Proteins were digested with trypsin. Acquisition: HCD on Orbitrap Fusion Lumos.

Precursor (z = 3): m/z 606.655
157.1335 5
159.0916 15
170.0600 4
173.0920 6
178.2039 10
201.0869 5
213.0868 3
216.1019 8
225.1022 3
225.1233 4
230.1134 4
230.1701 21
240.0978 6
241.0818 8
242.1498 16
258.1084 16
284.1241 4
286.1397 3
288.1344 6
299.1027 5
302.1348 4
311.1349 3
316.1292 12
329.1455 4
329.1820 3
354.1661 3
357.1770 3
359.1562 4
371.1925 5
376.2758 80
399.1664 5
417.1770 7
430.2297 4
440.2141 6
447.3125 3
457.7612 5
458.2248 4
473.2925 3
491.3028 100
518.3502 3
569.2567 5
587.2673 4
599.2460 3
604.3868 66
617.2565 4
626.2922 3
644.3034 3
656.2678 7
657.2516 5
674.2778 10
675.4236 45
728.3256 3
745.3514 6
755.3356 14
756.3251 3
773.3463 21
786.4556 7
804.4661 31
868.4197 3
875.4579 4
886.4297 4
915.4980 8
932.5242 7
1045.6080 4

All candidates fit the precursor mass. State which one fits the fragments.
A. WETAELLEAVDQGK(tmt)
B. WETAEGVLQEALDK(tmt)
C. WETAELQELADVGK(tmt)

B, peptide WETAEGVLQEALDK(tmt). Totals of matched b and y ions: 4 for A, 13 for B and 4 for C.

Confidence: 99%
Identified fragments: imm W at 159.0916, internal TA at 173.0920, internal AE at 201.0869, internal QE-CO at 230.1134, intact tag at 230.1701, internal QE-H2O at 240.0978, internal LQ at 242.1498, internal QE at 258.1084, internal ETA-H2O at 284.1241, internal EGV at 286.1397, a2 at 288.1344, internal ETA at 302.1348, internal QEA-H2O at 311.1349, b2 at 316.1292, internal QEA at 329.1455, internal AEGV at 357.1770, internal TAEG at 359.1562, internal LQE at 371.1925, y1 at 376.2758, b3-H2O at 399.1664, b3 at 417.1770, y6-H2O^2 at 457.7612, y2-H2O at 473.2925, y2 at 491.3028, b5-H2O at 599.2460, y3 at 604.3868, b5 at 617.2565, b6-H2O at 656.2678, b6 at 674.2778, y4 at 675.4236, a7 at 745.3514, b7-H2O at 755.3356, b7 at 773.3463, y5-H2O at 786.4556, y5 at 804.4661, b8-H2O at 868.4197, b8 at 886.4297, y6-NH3 at 915.4980, y6 at 932.5242, y7 at 1045.6080